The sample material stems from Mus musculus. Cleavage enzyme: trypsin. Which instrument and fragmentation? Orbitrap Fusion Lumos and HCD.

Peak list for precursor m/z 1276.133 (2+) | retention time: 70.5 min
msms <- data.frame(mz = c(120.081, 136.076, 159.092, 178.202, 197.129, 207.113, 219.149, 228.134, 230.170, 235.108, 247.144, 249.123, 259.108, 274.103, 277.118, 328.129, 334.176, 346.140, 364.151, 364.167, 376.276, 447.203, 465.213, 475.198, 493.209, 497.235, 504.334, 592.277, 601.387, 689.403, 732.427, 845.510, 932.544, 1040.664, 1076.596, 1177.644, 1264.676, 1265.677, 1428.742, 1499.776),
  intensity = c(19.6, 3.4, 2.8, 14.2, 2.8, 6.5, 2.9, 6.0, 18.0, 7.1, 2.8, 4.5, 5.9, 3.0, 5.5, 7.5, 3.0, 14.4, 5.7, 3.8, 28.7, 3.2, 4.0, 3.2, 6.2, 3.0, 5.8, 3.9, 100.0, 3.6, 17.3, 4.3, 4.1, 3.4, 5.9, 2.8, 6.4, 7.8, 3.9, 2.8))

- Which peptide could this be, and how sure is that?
  EFSFVQLSDAYSTGSSLMPQK(tmt)
Conf.: 99%

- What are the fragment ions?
  120.081: immonium F
136.076: immonium Y
207.113: int FS-CO
219.149: int FV-CO
228.134: int VQ
230.170: whole tag
235.108: int FS
247.144: int FV
249.123: a2
259.108: b2-H2O
274.103: int SDA
277.118: b2
334.176: int SFV
346.140: b3-H2O
364.151: b3
376.276: y1
493.209: b4-H2O
504.334: y2
592.277: b5-H2O
601.387: y3
732.427: y4
845.510: y5
932.544: y6
1076.596: y8
1177.644: y9
1264.676: y10
1265.677: y10 13C